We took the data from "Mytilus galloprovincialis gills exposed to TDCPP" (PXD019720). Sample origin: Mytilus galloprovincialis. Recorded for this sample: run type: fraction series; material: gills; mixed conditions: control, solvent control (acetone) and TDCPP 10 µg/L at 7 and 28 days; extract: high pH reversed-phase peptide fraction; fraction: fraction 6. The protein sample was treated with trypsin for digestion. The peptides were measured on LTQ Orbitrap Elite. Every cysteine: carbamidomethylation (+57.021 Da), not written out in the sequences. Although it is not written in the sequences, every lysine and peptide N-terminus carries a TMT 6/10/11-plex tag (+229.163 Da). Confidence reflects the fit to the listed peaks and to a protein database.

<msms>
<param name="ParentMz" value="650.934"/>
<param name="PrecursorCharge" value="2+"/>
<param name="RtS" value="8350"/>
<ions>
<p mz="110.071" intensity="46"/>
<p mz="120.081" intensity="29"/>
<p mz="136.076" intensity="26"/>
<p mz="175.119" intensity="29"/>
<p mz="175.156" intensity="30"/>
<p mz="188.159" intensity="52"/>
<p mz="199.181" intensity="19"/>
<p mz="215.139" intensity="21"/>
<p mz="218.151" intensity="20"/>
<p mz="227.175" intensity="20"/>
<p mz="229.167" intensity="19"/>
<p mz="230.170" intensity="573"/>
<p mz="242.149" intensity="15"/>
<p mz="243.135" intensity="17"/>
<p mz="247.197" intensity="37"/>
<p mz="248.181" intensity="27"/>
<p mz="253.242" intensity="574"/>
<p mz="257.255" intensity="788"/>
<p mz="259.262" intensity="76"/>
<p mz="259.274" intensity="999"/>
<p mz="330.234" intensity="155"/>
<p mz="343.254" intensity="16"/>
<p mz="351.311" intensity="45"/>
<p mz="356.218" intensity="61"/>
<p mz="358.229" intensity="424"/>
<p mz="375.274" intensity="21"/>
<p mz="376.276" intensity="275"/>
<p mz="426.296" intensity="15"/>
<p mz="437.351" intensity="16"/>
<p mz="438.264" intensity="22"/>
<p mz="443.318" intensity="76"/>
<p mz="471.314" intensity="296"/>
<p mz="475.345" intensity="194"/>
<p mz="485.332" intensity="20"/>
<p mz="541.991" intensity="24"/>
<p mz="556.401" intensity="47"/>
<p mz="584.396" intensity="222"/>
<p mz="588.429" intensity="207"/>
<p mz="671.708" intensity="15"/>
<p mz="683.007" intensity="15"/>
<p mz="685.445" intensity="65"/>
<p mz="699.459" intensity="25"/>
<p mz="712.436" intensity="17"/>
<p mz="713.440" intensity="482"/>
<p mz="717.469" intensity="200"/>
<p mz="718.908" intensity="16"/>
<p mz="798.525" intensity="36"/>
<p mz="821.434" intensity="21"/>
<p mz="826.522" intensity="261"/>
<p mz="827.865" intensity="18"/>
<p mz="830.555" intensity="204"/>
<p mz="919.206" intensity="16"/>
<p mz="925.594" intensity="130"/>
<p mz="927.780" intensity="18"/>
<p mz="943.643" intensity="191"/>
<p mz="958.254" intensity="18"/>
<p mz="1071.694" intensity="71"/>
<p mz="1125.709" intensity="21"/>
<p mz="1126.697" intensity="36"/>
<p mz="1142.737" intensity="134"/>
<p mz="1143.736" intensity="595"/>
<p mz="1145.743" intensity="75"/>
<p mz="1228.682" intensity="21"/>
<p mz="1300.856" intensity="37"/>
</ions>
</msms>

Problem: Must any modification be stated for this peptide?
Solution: No, there is none to report.

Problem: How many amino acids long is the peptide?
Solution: The peptide has 7 residues.

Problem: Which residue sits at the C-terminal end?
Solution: The residue is lysine (K).

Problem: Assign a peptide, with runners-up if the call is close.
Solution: QLLEIVK
P(correct): 98%
Next best: none in contention

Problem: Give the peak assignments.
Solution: cleaved tag at 230.170; b4 at 713.440; b1 at 358.229; b2 at 471.314; y1 at 376.276; b5 at 826.522; b3 at 584.396; y3 at 588.429; y5 at 830.555; y4 at 717.469; y2 at 475.345; y6 at 943.643; a1 at 330.234; b6 at 925.594; a2 at 443.318; a4 at 685.445; internal LLE at 356.218; a3 at 556.401; precursor at 1300.856; a5 at 798.525; y4-H2O at 699.459; internal LE-CO at 215.139; internal LL at 227.175; internal LL-CO at 199.181; internal LE at 243.135

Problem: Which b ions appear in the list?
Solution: b1, b2, b3, b4, b5 and b6.

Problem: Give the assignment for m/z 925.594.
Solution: The ion at m/z 925.594 is b6, corresponding to the first 6 residues (QLLEIV), charge 1+.

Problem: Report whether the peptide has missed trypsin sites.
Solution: Zero missed sites.